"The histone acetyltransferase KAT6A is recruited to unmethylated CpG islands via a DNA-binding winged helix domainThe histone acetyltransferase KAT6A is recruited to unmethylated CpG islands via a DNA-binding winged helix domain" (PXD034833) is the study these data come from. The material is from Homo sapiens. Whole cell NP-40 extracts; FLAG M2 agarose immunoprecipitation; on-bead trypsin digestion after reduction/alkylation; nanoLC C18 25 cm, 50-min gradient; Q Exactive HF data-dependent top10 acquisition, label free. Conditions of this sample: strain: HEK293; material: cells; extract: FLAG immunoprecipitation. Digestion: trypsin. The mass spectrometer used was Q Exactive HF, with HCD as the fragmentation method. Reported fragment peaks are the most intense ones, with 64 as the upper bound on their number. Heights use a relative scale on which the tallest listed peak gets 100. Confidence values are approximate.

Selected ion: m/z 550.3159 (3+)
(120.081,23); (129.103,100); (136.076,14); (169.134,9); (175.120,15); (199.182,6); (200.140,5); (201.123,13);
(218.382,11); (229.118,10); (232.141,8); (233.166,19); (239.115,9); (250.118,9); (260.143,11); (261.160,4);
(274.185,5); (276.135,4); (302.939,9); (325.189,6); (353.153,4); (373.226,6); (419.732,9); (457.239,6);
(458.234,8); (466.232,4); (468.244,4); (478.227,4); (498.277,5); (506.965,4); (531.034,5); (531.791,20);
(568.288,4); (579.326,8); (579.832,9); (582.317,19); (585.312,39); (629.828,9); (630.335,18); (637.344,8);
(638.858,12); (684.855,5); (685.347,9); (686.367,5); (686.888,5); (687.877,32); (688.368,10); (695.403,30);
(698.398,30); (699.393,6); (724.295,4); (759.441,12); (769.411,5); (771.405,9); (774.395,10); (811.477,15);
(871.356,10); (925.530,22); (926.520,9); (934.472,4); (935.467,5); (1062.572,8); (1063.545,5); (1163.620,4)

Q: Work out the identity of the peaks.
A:
| m/z | ion |
|---|---|
| 175.120 | y1 |
| 260.143 | b2 |
| 274.185 | y2 |
| 353.153 | THN internal |
| 373.226 | b3 |
| 419.732 | b7^2 |
| 498.277 | y4 |
| 531.791 | y9^2 |
| 568.288 | y5-NH3 |
| 582.317 | y10^2 |
| 585.312 | y5 |
| 630.335 | y11-NH3^2 |
| 638.858 | y11^2 |
| 686.888 | y12-NH3^2 |
| 688.368 | b12^2 |
| 695.403 | y12^2 |
| 698.398 | y6 |
| 759.441 | y13^2 |
| 811.477 | y7 |
| 925.530 | y8 |
| 1062.572 | y9 |
| 1163.620 | y10 |

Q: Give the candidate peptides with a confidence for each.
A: MKLLTHNLLSSHVR [high, 99%]

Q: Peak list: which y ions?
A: y1, y2, y4, y5, y6, y7, y8, y9, y10, y11, y12 and y13.